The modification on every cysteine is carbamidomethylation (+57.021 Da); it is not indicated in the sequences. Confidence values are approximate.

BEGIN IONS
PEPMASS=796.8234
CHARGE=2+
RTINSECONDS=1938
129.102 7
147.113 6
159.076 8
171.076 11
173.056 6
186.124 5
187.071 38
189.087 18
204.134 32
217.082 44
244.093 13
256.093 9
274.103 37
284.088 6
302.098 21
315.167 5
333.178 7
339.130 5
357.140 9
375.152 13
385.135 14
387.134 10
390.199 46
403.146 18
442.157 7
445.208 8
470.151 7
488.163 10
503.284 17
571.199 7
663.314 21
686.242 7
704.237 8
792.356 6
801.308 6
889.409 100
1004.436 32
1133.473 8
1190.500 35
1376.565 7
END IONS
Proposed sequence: TDGEGEDPECLGEGK
P(correct): 99%
PTMs: only the fixed ones; Calculated mass: 1591.6308 Da; Mass error: +0.9 ppm; Backbone bonds with an ion: 13 of 14; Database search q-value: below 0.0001; Protein match: Immunity-related GTPase family Q protein (IRGQ, Q8WZA9); Location: 331-345; Measured neutral mass: 1591.632 Da
Matched peaks: 147.113 (y1); 204.134 (y2); 333.178 (y3); 390.199 (y4); 503.284 (y5); 663.314 (y6); 792.356 (y7); 889.409 (y8); 445.208 (y8²⁺); 1004.436 (y9); 1133.473 (y10); 1190.500 (y11); 1376.565 (y13); 217.082 (b2); 274.103 (b3); 403.146 (b4); 704.237 (b7); 129.102 (y1-H2O); 186.124 (y2-H2O); 315.167 (y3-H2O); 256.093 (b3-H2O); 385.135 (b4-H2O); 442.157 (b5-H2O); 571.199 (b6-H2O); 189.087 (a2); 375.152 (a4); 159.076 (internal-GE-CO); 173.056 (internal-DG); 187.071 (internal-GE); 244.093 (internal-GEG); 284.088 (internal-DGE-H2O); 302.098 (internal-DGE); 387.134 (internal-PEC)

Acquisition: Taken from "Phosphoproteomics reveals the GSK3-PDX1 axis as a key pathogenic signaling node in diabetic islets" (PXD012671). The study's record names Homo sapiens and Mus musculus. Experimental condition: material: pancreatic islets. The peptides come from proteins digested with trypsin. Fragment spectra were generated by HCD and measured on Q Exactive.